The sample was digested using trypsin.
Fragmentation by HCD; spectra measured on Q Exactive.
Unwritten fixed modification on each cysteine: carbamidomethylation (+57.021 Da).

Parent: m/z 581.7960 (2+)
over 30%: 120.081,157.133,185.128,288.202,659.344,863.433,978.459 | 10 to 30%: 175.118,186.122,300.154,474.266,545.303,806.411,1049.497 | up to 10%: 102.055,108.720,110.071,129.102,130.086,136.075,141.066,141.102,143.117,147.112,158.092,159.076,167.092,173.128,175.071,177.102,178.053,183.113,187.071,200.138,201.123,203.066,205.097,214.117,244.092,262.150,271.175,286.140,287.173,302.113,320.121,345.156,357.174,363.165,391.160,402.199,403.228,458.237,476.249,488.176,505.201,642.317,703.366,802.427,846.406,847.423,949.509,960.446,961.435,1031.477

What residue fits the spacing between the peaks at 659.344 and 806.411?
The spacing of 147.067 matches phenylalanine (F), whose residue mass is 147.068.

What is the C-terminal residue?
R (arginine).

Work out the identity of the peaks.
175.118 -> y1 +R; 288.202 -> y2 +L; 403.228 -> y3 +D; 474.266 -> y4 +A; 545.303 -> y5 +A; 659.344 -> y6 +N; 806.411 -> y7 +F; 863.433 -> y8 +G; 978.459 -> y9 +D; 1049.497 -> y10 +A; 185.128 -> b2 +LA; 300.154 -> b3 +D; 357.174 -> b4 +G; 158.092 -> y1-17; 271.175 -> y2-17; 642.317 -> y6-17; 846.406 -> y8-17; 960.446 -> y9-18; 961.435 -> y9-17; 1031.477 -> y10-18; 157.133 -> a2; 159.076 -> internal AD-28; 177.102 -> internal GF-28; 187.071 -> internal AD; 205.097 -> internal GF; 244.092 -> internal ADG; 320.121 -> internal DGF; 391.160 -> internal ADGF; 120.081 -> imm F

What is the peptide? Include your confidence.
LADGFNAADLR
Confidence: 0.99